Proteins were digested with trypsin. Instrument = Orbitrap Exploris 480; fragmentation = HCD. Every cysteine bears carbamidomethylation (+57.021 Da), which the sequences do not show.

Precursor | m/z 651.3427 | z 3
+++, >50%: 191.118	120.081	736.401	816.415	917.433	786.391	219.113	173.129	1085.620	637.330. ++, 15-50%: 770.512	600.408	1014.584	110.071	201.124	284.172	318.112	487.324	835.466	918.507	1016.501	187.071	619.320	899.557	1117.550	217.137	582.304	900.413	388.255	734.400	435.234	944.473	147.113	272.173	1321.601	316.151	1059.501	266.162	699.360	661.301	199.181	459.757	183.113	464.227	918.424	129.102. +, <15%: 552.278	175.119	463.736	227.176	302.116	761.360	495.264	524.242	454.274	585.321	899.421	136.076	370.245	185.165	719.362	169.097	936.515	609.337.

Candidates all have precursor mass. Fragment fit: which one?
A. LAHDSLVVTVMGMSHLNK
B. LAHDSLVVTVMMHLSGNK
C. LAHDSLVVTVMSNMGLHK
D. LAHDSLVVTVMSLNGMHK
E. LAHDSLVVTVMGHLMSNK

C

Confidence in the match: high, 99%
Labelled peaks: 147.113 [y(1)], 284.172 [y(2)], 454.274 [y(4)], 585.321 [y(5)], 699.360 [y(6)], 786.391 [y(7)], 917.433 [y(8)], 1016.501 [y(9)], 1117.550 [y(10)], 219.113 [b(4)²⁺], 524.242 [b(5)], 637.330 [b(6)], 736.401 [b(7)], 835.466 [b(8)], 936.515 [b(9)], 129.102 [y(1)-H2O], 266.162 [y(2)-H2O], 899.421 [y(8)-H2O], 900.413 [y(8)-NH3], 619.320 [b(6)-H2O], 918.507 [b(9)-H2O], 459.757 [b(9)-H2O²⁺], 609.337 [a(6)], 316.151 [internal-DSL], 110.071 [imm H]